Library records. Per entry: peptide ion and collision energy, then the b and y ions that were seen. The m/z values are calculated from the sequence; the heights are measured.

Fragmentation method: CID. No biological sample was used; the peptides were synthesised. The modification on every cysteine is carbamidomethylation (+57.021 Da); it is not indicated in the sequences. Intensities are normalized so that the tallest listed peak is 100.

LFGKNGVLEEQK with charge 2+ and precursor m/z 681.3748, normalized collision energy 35
ion 261.160: 10 b(2)
ion 275.171: 19 y(2)
ion 309.174: 3 b(6)^2
ion 318.181: 7 b(3)
ion 373.208: 8 y(6)^2
ion 404.214: 17 y(3)
ion 415.250: 4 b(8)^2
ion 446.276: 16 b(4)
ion 522.788: 16 y(9)^2
ion 533.257: 54 y(4)
ion 544.293: 14 b(10)^2
ion 551.299: 53 y(10)^2
ion 560.319: 39 b(5)
ion 608.322: 25 b(11)^2
ion 617.341: 42 b(6)
ion 624.833: 32 y(11)^2
ion 646.341: 88 y(5)
ion 716.409: 40 b(7)
ion 745.409: 12 y(6)
ion 802.430: 51 y(7)
ion 829.493: 19 b(8)
ion 916.473: 100 y(8)
ion 958.536: 20 b(9)
ion 1044.568: 5 y(9)
ion 1087.578: 40 b(10)
ion 1101.590: 49 y(10)
ion 1215.637: 36 b(11)
ion 1248.658: 2 y(11)

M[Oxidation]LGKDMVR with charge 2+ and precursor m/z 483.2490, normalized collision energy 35
ion 175.119: 13 y(1)
ion 260.631: 1 y(4)^2
ion 261.127: 21 b(2)
ion 274.187: 4 y(2)
ion 281.139: 7 b(5)^2
ion 318.148: 7 b(3)
ion 353.189: 15 y(6)^2
ion 396.193: 1 b(7)^2
ion 405.228: 45 y(3)
ion 409.731: 11 y(7)^2
ion 446.243: 5 b(4)
ion 520.255: 41 y(4)
ion 561.270: 27 b(5)
ion 648.350: 17 y(5)
ion 692.311: 3 b(6)
ion 705.371: 100 y(6)
ion 791.379: 11 b(7)
ion 818.455: 21 y(7)

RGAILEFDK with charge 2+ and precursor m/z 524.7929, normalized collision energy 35
ion 147.113: 1 y(1)
ion 214.130: 1 b(2)
ion 256.171: 1 b(5)^2
ion 262.140: 19 y(2)
ion 269.629: 1 y(4)^2
ion 285.167: 1 b(3)
ion 320.692: 1 b(6)^2
ion 394.227: 1 b(7)^2
ion 398.251: 10 b(4)
ion 409.208: 51 y(3)
ion 418.232: 1 y(7)^2
ion 451.740: 1 b(8)^2
ion 511.335: 26 b(5)
ion 538.251: 6 y(4)
ion 640.378: 100 b(6)
ion 651.335: 6 y(5)
ion 764.419: 1 y(6)
ion 787.446: 45 b(7)
ion 835.456: 1 y(7)
ion 892.477: 6 y(8)
ion 902.473: 89 b(8)

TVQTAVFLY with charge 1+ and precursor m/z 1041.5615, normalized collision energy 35
ion 295.165: 1 y(2)
ion 329.182: 1 b(3)
ion 430.230: 1 b(4)
ion 442.234: 1 y(3)
ion 501.267: 4 b(5)
ion 541.302: 1 y(4)
ion 600.335: 17 b(6)
ion 612.339: 1 y(5)
ion 713.387: 4 y(6)
ion 747.404: 36 b(7)
ion 841.445: 6 y(7)
ion 860.488: 100 b(8)
ion 940.514: 1 y(8)

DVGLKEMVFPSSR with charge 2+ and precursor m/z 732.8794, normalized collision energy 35
ion 215.103: 3 b(2)
ion 262.151: 1 y(2)
ion 272.124: 16 b(3)
ion 346.690: 1 y(6)^2
ion 349.183: 1 y(3)
ion 385.208: 9 b(4)
ion 387.197: 1 b(7)^2
ion 412.210: 1 y(7)^2
ion 446.236: 40 y(4)
ion 476.731: 1 y(8)^2
ion 510.265: 1 b(9)^2
ion 513.303: 3 b(5)
ion 540.779: 24 y(9)^2
ion 558.792: 1 b(10)^2
ion 593.304: 54 y(5)
ion 597.321: 5 y(10)^2
ion 602.308: 1 b(11)^2
ion 625.832: 42 y(11)^2
ion 642.346: 14 b(6)
ion 675.366: 100 y(12)^2
ion 692.373: 27 y(6)
ion 773.386: 7 b(7)
ion 823.413: 41 y(7)
ion 872.455: 18 b(8)
ion 952.456: 78 y(8)
ion 1019.523: 19 b(9)
ion 1080.551: 32 y(9)
ion 1116.576: 1 b(10)
ion 1193.635: 1 y(10)
ion 1203.608: 1 b(11)
ion 1250.656: 4 y(11)
ion 1290.640: 1 b(12)